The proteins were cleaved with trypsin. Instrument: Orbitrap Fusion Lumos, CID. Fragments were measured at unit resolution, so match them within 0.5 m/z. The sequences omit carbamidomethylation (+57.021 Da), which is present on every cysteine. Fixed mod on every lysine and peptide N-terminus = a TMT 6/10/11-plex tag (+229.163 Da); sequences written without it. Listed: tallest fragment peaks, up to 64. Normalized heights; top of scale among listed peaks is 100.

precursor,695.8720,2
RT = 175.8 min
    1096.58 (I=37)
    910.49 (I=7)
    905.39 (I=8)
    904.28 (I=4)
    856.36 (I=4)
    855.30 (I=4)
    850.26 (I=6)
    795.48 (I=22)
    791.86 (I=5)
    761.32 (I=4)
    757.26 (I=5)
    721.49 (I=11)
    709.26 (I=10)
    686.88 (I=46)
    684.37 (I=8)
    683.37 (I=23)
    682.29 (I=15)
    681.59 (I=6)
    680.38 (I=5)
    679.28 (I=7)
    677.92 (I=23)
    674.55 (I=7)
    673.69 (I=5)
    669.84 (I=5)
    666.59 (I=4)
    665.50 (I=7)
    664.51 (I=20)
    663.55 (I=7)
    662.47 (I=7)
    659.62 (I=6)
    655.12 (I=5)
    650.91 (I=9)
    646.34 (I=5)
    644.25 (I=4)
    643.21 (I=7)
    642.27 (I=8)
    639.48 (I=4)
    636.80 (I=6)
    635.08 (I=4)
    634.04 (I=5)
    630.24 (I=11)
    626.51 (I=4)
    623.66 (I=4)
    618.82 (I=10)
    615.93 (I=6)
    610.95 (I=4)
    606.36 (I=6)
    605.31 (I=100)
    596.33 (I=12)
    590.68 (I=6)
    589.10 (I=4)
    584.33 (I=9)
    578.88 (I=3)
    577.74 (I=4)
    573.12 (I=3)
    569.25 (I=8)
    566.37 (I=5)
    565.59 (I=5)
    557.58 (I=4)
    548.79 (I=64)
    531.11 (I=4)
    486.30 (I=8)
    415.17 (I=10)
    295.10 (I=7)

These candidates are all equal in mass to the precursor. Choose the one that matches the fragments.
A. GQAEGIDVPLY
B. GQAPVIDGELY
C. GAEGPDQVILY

Choice B (GQAPVIDGELY). Number of matched b and y ions: 6 for A, 10 for B and 4 for C.

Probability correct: 0.99
Marked peaks:
- y2+, 295.10
- b2+, 415.17
- b3+, 486.30
- b4-NH3+, 566.37
- y5+, 596.33
- b5-H2O+, 664.51
- b5+, 682.29
- prec-H2O++, 686.88
- y6+, 709.26
- b6+, 795.48
- y8+, 905.39
- b7+, 910.49
- b9+, 1096.58